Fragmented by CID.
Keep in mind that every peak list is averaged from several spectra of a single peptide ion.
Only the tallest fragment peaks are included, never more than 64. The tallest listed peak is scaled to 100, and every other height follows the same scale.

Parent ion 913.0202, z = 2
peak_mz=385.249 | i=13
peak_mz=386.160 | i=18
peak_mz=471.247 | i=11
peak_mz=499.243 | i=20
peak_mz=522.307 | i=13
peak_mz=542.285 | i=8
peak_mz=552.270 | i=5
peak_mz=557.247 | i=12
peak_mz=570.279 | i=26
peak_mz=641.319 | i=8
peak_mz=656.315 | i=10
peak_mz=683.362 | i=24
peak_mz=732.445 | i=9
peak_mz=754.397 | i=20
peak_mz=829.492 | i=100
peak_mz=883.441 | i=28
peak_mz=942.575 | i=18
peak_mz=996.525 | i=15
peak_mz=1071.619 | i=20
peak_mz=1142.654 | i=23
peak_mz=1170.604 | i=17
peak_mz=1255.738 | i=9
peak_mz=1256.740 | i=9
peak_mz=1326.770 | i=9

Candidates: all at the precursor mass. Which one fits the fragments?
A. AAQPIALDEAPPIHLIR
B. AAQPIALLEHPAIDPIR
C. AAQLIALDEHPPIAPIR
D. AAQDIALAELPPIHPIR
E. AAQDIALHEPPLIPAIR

D fits best. In terms of matched b and y ions, the counts are 0 for A, 1 for B, 1 for C, 16 for D and 7 for E.

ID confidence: very high
Labelled peaks:
y3 385.249
y4 522.307
y6 732.445
y7 829.492
y8 942.575
y9 1071.619
y10 1142.654
y11 1255.738
y12 1326.770
b4 386.160
b5 499.243
b6 570.279
b7 683.362
b8 754.397
b9 883.441
b10 996.525
b6-H2O 552.270
a5 471.247
a6 542.285
y11 isotope 1256.740